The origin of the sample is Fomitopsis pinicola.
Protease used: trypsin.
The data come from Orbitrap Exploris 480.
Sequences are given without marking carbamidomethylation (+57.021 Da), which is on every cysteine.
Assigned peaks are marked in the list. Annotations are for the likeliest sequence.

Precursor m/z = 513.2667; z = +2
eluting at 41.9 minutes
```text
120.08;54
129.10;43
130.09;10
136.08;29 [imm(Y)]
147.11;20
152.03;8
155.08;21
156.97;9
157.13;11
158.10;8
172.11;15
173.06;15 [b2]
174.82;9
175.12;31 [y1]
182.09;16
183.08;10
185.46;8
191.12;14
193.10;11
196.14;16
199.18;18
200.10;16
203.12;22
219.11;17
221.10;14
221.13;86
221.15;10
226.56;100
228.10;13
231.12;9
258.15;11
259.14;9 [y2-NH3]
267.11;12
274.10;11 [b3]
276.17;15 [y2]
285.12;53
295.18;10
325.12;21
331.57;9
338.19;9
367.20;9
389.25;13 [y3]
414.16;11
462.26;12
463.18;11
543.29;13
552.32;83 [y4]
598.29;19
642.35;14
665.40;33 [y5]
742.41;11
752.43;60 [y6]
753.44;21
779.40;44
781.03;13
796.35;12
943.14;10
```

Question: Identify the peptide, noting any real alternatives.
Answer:
  DGTSIYLTR (99%)